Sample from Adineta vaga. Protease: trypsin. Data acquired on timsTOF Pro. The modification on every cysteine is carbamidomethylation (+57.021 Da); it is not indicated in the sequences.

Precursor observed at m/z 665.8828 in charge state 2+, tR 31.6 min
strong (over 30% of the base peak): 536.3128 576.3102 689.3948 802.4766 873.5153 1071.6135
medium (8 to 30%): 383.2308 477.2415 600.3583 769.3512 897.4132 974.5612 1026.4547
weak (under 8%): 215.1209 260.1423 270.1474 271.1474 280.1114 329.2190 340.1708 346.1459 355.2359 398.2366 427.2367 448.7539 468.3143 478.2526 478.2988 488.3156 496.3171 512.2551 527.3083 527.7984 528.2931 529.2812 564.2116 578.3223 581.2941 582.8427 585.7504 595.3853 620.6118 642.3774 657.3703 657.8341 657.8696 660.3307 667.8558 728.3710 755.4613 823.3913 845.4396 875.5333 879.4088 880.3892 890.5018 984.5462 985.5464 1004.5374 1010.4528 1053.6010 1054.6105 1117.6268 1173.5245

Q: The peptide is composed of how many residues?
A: The peptide has 12 residues.

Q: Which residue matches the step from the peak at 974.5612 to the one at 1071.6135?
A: The residue matching the gap of 97.0523 is proline (P), residue mass 97.0528.

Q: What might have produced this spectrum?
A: MKPTALLVNTSR (0.99)

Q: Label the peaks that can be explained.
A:
* 1071.6135 = y10
* 536.3128 = y10^2+
* 873.5153 = y8
* 689.3948 = y6
* 802.4766 = y7
* 576.3102 = y5
* 974.5612 = y9
* 600.3583 = y11^2+
* 383.2308 = int. PTAL
* 477.2415 = y4
* 270.1474 = int. PTA
* 260.1423 = b2
* 529.2812 = b5
* 527.7984 = y10-NH3^2+
* 595.3853 = int. PTALLV
* 657.8696 = precursor-NH3^2+ isotope
* 1054.6105 = y10-H2O isotope
* 340.1708 = b3-NH3
* 657.3703 = precursor-NH3^2+
* 527.3083 = y10-H2O^2+
* 512.2551 = b5-NH3
* 1053.6010 = y10-H2O
* 398.2366 = int. KPTA

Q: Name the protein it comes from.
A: D-lactate dehydrogenase (EDS130_LOCUS9519, A0A814HF78, Adineta ricciae), residues 233 to 244 (other genes whose proteins hold it: 1).

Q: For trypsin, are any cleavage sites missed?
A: No, none.